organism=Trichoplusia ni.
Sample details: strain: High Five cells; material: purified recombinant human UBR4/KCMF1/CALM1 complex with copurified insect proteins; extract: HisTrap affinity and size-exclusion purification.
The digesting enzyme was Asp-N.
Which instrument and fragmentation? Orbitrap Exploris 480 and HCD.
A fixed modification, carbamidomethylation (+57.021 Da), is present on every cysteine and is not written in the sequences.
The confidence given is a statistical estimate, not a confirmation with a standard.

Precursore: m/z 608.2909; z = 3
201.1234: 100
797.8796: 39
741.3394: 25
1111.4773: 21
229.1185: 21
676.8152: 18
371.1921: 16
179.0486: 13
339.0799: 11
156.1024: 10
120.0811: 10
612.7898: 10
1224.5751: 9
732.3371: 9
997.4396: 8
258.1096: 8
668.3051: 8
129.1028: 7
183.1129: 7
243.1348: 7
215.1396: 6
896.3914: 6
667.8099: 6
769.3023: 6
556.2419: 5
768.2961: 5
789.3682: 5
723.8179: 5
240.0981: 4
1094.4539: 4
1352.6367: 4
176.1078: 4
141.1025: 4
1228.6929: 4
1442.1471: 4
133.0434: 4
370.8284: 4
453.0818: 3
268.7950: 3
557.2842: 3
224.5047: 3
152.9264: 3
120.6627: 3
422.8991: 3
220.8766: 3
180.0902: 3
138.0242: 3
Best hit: DIIEQINTKRCLCC
How sure: confident, 99%
Modified residues: only the fixed ones; Monoisotopic mass: 1821.8536 Da; Backbone bonds with an ion: 10 of 13; Source protein: Zinc finger protein Xfin-like (LOC113504581, A0A7E5WRG6); Observed mass: 1821.851 Da
Identified fragments: imm C(cam) at 133.0434; y1 at 179.0486; a2 at 201.1234; internal IE-28 at 215.1396; b2 at 229.1185; internal EQ-18 at 240.0981; internal IE at 243.1348; internal EQ at 258.1096; y2 at 339.0799; internal IEQ at 371.1921; y8^2+ at 556.2419; y9^2+ at 612.7898; y10-18^2+ at 667.8099; y10-17^2+ at 668.3051; y10^2+ at 676.8152; y11-18^2+ at 732.3371; y11^2+ at 741.3394; y5 at 768.2961; y12-17^2+ at 789.3682; y12^2+ at 797.8796; y6 at 896.3914; y7 at 997.4396; y8-17 at 1094.4539; y8 at 1111.4773; y9 at 1224.5751; y10 at 1352.6367